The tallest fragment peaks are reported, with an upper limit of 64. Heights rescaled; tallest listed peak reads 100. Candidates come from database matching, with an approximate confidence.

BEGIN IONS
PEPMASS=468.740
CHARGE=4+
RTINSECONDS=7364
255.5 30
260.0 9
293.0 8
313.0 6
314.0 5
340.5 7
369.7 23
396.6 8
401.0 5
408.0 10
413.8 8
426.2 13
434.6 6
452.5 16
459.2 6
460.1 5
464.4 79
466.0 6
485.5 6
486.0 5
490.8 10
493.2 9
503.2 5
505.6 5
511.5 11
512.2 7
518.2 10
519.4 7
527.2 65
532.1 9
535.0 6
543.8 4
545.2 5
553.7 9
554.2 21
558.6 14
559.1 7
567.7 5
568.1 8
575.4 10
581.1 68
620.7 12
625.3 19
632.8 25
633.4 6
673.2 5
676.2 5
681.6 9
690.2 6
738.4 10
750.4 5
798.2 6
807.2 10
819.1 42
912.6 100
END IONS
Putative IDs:
  MKEEDWDSIIDIHLK, probability 99%
Mods: none | Elemental formula: C83H130N20O27S | Theoretical neutral mass: 1870.9135 Da | Matched intensity: 56% | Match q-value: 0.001 | Species: Desulfobacula toluolica | Measured neutral mass: 1870.931 Da | Order not shown by the fragments: K2-E4, D7-S8, I12-K15
Explained peaks: {"y4^2": 255.5, "y2 or b2": 260.0, "y6^2": 369.7, "y7^2": 426.2, "y11^3": 452.5, "precursor-H2O^4": 464.4, "y4-NH3": 493.2, "b8^2": 511.5, "b4": 518.2, "y9^2": 527.2, "b9-H2O^2": 558.6, "b9^2": 568.1, "y14^3": 581.1, "y10^2": 620.7, "y5": 625.3, "b11^2": 681.6, "y6 or b12^2": 738.4, "y13^2 or b13^2": 807.2, "b6": 819.1}

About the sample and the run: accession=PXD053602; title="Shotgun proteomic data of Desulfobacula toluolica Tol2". The sample comes from Desulfobacula toluolica Tol2. The protein sample was treated with trypsin for digestion. The mass spectrometer used for acquisition was Bruker Daltonics amaZon series. Fragments were measured at unit resolution, so match them within 0.5 m/z.